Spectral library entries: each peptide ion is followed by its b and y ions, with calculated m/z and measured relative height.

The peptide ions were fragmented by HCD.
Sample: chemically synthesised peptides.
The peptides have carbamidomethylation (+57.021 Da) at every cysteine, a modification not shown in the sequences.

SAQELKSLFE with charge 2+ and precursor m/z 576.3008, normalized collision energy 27
148.060 91 y1
159.076 43 b2
287.135 23 b3
295.129 100 y2
416.178 33 b4
429.240 4 b8^2
495.245 8 y4
497.266 45 y8^2
529.262 23 b5
532.785 6 y9^2
623.340 58 y5
657.357 6 b6
736.424 54 y6
744.389 21 b7
857.473 71 b8
865.467 94 y7
993.525 32 y8
1004.541 42 b9

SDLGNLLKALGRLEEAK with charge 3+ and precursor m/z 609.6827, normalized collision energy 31
147.113 4 y1
203.066 14 b2
218.150 10 y2
316.150 4 b3
347.193 2 y3
373.172 8 b4
401.725 4 y7^2
458.267 5 y8^2
476.235 2 y4
493.785 6 y9^2
727.938 24 y13^2
740.928 1 b14^2
756.449 100 y14^2
802.442 3 y7
805.449 2 b15^2
812.991 32 y15^2
841.478 1 b8
870.504 6 y16^2
915.526 2 y8
986.563 6 y9

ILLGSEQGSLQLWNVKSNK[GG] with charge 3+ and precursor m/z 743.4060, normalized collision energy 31
227.175 100 b2
261.156 27 y1
340.259 8 b3
375.199 11 y2
397.281 3 b4
402.222 1 y6^2
462.231 21 y3
484.313 2 b5
495.262 6 y7^2
551.804 2 y8^2
590.326 45 y4
613.356 2 b6
615.833 3 y9^2
672.375 4 y10^2
689.394 25 y5
715.891 1 y11^2
741.414 4 b7
744.402 7 y12^2
798.436 3 b8
803.437 51 y6
808.431 4 y13^2
872.952 3 y14^2
885.468 9 b9
916.469 5 y15^2
944.979 21 y16^2
989.516 43 y7
998.552 3 b10
1001.521 21 y17^2
1058.063 3 y18^2
1102.600 19 y8
1126.610 8 b11
1230.659 8 y9
1239.694 3 b12
1343.743 3 y10
1430.775 2 y11
1487.797 5 y12

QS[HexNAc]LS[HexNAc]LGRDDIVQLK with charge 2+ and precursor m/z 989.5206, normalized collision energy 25
147.113 23 y1
260.197 74 y2
388.255 62 y3
419.177 9 b2
487.324 45 y4
600.408 100 y5
715.435 51 y6
780.436 20 y12^2
916.468 12 b13^2
925.491 11 y13^2
1043.584 21 y9
1156.668 8 y10
1263.606 20 b8
1378.633 49 b9
1446.780 13 y11
1590.786 45 b11
1718.844 11 b12

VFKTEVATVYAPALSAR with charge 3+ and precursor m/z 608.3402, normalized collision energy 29
175.119 2 y1
247.144 2 b2
307.685 42 y6^2
333.188 4 y3
343.203 6 y7^2
375.239 1 b3
438.745 4 b8^2
446.272 8 y4
488.279 2 b9^2
517.309 10 y5
605.329 3 b5
614.362 100 y6
685.399 25 y7
704.398 4 b6
775.435 5 b7
848.462 33 y8
876.483 12 b8
947.531 3 y9
975.551 12 b9
1048.579 1 y10
1138.614 2 b10
1209.651 1 b11

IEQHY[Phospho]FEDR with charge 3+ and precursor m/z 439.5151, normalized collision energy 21
175.119 5 y1
243.134 13 b2
254.629 1 b4^2
290.146 4 y2
376.144 2 b5^2
419.188 4 y3
473.676 9 y6^2
537.706 23 y7^2
566.257 5 y4
571.713 1 b8^2
602.227 100 y8^2
809.287 5 y5
946.345 1 y6

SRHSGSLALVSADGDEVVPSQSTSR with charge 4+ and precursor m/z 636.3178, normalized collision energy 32
175.119 2 y1
363.188 5 b7^2
381.691 29 y7^2
398.707 16 b8^2
431.225 4 y8^2
450.231 5 y4
455.249 17 b9^2
504.783 9 b10^2
548.299 5 b11^2
578.289 7 y5
612.285 2 b6
641.331 6 b13^2
665.321 12 y6
669.842 2 b14^2
725.369 3 b7
727.355 19 b15^2
762.374 100 y7
791.876 41 b16^2
796.406 10 b8
841.411 9 b17^2
861.442 12 y8
890.945 1 b18^2
909.490 13 b9
960.511 2 y9
1008.559 14 b10
1095.591 2 b11
1166.628 3 b12

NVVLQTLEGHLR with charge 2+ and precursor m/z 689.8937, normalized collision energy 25
175.119 11 y1
214.119 89 b2
288.203 11 y2
313.187 100 b3
425.262 5 y3
426.271 21 b4
477.262 5 y8^2
482.283 26 y4
533.804 21 y9^2
554.330 11 b5
583.338 68 y10^2
611.326 26 y5
655.377 11 b6
724.410 26 y6
825.458 58 y7
953.516 63 y8
954.525 26 b9
1066.600 79 y9
1165.669 37 y10